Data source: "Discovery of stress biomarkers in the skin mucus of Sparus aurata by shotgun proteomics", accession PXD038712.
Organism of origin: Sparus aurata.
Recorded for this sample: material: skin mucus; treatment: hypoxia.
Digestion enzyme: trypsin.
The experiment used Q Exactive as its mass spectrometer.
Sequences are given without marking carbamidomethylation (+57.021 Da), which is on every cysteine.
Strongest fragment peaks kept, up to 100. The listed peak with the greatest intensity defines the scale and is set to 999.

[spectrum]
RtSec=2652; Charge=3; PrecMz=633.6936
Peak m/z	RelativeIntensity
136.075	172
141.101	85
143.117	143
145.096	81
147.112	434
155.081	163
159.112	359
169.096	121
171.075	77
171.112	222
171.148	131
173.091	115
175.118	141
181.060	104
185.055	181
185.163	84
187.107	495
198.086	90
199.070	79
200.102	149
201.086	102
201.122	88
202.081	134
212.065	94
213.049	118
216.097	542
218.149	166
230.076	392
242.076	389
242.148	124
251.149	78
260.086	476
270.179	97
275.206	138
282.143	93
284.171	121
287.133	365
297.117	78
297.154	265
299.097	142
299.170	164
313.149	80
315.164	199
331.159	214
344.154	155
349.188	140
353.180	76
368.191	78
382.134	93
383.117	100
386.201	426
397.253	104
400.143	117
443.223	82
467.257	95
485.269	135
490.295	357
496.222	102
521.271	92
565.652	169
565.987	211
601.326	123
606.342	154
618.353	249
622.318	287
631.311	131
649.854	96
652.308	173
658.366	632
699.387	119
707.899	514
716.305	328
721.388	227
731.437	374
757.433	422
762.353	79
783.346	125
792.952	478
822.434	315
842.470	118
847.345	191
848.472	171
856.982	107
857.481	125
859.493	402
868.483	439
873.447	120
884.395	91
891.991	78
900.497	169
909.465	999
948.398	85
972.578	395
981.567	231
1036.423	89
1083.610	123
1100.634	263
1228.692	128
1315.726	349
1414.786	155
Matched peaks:
m/z 147.112: y1
m/z 275.206: y2
m/z 490.295: y4
m/z 618.353: y5
m/z 731.437: y6
m/z 859.493: y7
m/z 972.578: y8
m/z 1100.634: y9
m/z 1228.692: y10
m/z 1315.726: y11
m/z 658.366: y11^2
m/z 1414.786: y12
m/z 707.899: y12^2
m/z 757.433: y13^2
m/z 792.952: y14^2
m/z 856.982: y15^2
m/z 900.497: y16^2
m/z 187.107: b2
m/z 315.164: b3
m/z 386.201: b4
m/z 485.269: b5
m/z 601.326: y5-NH3
m/z 842.470: y7-NH3
m/z 1083.610: y9-NH3
m/z 606.342: y10-NH3^2
m/z 649.854: y11-NH3^2
m/z 699.387: y12-NH3^2
m/z 848.472: y15-NH3^2
m/z 891.991: y16-NH3^2
m/z 169.096: b2-H2O
m/z 297.154: b3-H2O
m/z 368.191: b4-H2O
m/z 467.257: b5-H2O
m/z 909.465: b9-H2O
m/z 159.112: a2
m/z 143.117: int. AV-CO
m/z 171.112: int. AV
m/z 198.086: int. SQ-H2O
m/z 200.102: int. QA
m/z 216.097: int. SQ
m/z 242.148: int. QL
m/z 270.179: int. AVV
m/z 287.133: int. SQA
m/z 299.170: int. QAV
m/z 344.154: int. SQQ
m/z 443.223: int. VSQQ
m/z 857.481: y15^2 13C
Hits:
1. VSQAVVSQQLQLQSQKK - 99%
Modifications: none | Elemental formula: C81H143N25O27 | Error: +0.2 ppm | Intensity explained: 59% | Observed mass: 1898.059 Da | Stretches of unproven order: S14-Q15